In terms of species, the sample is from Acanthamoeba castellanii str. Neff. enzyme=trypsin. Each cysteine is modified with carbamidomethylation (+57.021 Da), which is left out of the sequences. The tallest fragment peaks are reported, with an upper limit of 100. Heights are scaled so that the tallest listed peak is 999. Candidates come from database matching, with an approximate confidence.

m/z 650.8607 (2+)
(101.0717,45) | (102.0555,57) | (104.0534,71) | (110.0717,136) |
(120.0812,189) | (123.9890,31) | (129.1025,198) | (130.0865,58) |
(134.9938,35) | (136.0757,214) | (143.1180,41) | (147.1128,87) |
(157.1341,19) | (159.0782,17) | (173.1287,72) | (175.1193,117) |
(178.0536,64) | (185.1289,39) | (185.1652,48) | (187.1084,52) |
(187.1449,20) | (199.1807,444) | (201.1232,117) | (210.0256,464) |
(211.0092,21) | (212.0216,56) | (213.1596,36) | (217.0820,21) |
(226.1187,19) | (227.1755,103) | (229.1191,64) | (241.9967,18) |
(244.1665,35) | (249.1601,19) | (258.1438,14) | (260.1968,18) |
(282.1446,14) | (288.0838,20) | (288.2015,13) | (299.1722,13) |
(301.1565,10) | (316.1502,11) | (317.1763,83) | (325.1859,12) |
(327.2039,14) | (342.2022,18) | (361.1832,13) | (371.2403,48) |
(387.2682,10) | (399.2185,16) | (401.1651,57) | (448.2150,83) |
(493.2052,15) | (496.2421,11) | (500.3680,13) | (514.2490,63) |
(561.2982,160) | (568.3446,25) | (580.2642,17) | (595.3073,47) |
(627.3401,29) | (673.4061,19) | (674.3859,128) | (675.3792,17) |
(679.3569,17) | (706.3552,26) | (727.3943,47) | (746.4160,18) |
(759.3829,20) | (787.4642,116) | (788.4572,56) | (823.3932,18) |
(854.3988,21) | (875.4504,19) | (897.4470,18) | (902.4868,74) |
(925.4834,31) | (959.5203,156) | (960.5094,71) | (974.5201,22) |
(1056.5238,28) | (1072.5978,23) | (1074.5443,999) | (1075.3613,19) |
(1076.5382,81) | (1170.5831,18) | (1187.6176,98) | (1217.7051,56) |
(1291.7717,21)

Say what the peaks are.
* 102.0555 = imm E
* 173.1287 = internal-LS-CO
* 175.1193 = y1+
* 199.1807 = a2+
* 201.1232 = internal-LS
* 227.1755 = b2+
* 229.1191 = internal-ID
* 258.1438 = internal-LSG
* 288.0838 = internal-DGD
* 342.2022 = b3+
* 361.1832 = y3+
* 399.2185 = b4+
* 401.1651 = internal-IDGD
* 448.2150 = y4+
* 496.2421 = b5-H2O+
* 514.2490 = b5+
* 561.2982 = y5+
* 627.3401 = b6+
* 674.3859 = y6+
* 787.4642 = y7+
* 902.4868 = y8+
* 959.5203 = y9+
* 1056.5238 = y10-H2O+
* 1074.5443 = y10+
* 1170.5831 = y11-NH3+
* 1187.6176 = y11+

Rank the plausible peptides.
IIDGDLILSGER
Reliability: confident
Other possibilities: none close

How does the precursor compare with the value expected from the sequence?
Calculated m/z: 650.8590; error: +2.6 ppm.

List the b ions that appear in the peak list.
b2, b3, b4, b5 and b6.

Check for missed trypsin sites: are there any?
None.

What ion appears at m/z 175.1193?
m/z 175.1193: y1+, the last residue (R), charge 1+.